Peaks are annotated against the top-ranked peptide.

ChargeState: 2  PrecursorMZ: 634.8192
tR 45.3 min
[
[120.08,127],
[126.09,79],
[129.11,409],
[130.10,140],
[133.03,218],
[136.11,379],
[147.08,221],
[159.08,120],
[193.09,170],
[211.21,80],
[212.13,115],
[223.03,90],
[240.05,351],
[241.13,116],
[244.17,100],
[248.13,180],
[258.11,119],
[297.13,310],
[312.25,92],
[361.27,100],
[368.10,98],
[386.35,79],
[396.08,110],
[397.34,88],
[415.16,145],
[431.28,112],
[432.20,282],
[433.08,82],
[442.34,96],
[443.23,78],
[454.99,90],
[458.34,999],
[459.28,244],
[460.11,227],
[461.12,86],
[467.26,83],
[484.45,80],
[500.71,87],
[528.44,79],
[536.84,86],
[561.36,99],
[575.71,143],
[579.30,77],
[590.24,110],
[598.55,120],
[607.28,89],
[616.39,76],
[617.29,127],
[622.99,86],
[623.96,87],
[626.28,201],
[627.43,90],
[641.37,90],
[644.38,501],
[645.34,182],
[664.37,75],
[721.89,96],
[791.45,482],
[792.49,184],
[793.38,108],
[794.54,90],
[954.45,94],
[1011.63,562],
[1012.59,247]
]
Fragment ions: 120.08 -> Imm-F; 129.11 -> y1-H2O; 136.11 -> Imm-Y; 147.08 -> y1; 159.08 -> Imm-W; 240.05 -> b2-H2O; 248.13 -> y2; 258.11 -> b2; 297.13 -> b3-H2O; 361.27 -> y3; 458.34 -> y4; 459.28 -> y4+i; 607.28 -> b5-H2O; 644.38 -> y5; 645.34 -> y5+i; 791.45 -> y6; 792.49 -> y6+i; 954.45 -> y7; 1011.63 -> y8; 1012.59 -> y8+i
Suggested sequence: EQGYFWPLTK
Posterior probability: 99%
Modified residues: none
Formula: C62H85N13O16
Mass error: +0.1 ppm
Share of listed intensity explained: 55%
Protein: NADH:flavin oxidoreductase/NADH oxidase (Ccel_1107, B8HZW6)
Location: 267-276
Organism: Ruminiclostridium cellulolyticum
Measured neutral mass: 1267.624 Da
Order not shown by the fragments: E1-Q2

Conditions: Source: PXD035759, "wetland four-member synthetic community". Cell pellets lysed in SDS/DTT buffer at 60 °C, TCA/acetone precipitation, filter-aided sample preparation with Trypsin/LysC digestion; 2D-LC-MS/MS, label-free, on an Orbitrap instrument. Experimental condition: organism: Ruminiclostridium cellulolyticum + Desulfovibrio vulgaris + Methanospirillum hungatei + Methanosaeta concilii; strain: H10 + Hildenborough + JF-1 + GP6; material: cells (quad-culture cell pellet); medium: modified VM medium with 10 g/L cellulose. Proteins were cut into peptides with trypsin. The measurements used LTQ Orbitrap Elite as the mass spectrometer and HCD for fragmentation. Fragment masses are of low resolution, good to about 0.5 m/z.